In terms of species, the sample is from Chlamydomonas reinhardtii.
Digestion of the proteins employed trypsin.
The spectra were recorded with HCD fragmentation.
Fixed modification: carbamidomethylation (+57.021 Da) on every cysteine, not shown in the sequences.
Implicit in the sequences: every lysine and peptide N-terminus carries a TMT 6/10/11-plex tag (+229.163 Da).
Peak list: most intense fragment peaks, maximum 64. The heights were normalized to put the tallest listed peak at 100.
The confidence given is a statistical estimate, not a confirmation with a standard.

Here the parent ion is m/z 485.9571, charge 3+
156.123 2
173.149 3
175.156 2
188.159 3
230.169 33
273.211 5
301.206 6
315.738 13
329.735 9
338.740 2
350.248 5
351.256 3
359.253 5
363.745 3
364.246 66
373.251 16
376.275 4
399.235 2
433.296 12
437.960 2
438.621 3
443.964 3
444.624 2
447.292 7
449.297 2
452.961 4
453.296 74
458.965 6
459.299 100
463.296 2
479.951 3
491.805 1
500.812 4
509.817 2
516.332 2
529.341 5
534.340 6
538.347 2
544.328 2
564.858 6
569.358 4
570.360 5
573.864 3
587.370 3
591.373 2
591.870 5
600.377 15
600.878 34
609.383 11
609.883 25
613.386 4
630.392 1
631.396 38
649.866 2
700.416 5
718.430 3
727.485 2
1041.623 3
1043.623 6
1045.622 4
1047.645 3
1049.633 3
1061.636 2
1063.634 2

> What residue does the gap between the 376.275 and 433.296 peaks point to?
The interval measures 57.021 and matches glycine (G), residue mass 57.021.

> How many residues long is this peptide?
Residue count: 7.

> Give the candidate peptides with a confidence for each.
AKS[Phospho]PTGK [0.99]

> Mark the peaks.
cleaved tag: 230.169
a1: 273.211
b1: 301.206
b2++: 329.735
b3-H3PO4++: 364.246
y1: 376.275
y2: 433.296
prec-H3PO4+++: 453.296
b5-H3PO4++: 463.296
prec-H2O+++: 479.951
b6-H3PO4++: 491.805
y3-H2O: 516.332
y6-H3PO4++: 529.341
y3: 534.340
y4-H2O: 613.386
y4: 631.396
y5-H3PO4: 700.416
b3-H3PO4: 727.485

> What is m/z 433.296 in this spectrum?
The peak at m/z 433.296 comes from y2, that is, the last 2 residues (GK), charge 1+.

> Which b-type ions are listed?
b1 and b2.

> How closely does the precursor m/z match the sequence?
Calculated m/z 485.9562 implies an error of +1.9 ppm.

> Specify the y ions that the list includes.
y1, y2, y3 and y4.